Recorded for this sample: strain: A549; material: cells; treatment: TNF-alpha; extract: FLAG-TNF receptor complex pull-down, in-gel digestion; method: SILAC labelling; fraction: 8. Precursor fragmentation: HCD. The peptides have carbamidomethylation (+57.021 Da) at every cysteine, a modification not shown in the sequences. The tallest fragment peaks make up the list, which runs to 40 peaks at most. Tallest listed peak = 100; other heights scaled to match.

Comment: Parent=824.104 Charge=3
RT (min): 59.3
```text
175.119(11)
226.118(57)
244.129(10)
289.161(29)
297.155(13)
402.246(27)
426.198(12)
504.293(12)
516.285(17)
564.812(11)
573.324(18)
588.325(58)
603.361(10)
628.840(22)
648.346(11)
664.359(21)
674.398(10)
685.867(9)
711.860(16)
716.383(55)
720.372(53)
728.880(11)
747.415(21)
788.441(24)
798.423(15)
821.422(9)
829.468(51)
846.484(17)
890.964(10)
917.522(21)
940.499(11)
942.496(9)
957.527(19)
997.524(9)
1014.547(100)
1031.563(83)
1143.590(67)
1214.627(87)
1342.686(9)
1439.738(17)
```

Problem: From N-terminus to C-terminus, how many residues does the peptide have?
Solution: Peptide length = 22 residues.

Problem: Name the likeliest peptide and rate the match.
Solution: DKPVAHVVANPQAEGQLQWLNR (high, 99%)

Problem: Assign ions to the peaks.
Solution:
y1 175.119
b2-18 226.118
b2 244.129
y2 289.161
PQA internal 297.155
y3 402.246
PQAE internal 426.198
PVAHV internal 504.293
b10(2+) 516.285
b11(2+) 564.812
y4 588.325
PVAHVV internal 603.361
b12(2+) 628.840
b6 648.346
b13(2+) 664.359
y12-17(2+) 711.860
y5 716.383
y12(2+) 720.372
b14(2+) 728.880
b7 747.415
b16(2+) 821.422
y6 829.468
b8 846.484
b9 917.522
y7-17 940.499
y7 957.527
y8-17 997.524
y8 1014.547
b10 1031.563
y9 1143.590
y10 1214.627
y11 1342.686
y12 1439.738

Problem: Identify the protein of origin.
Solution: Tumor necrosis factor (TNF, P01375), residues 86 to 107.

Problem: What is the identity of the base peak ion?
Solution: The identity of the m/z 1014.547 peak is y8: the last 8 residues (GQLQWLNR), charge 1+.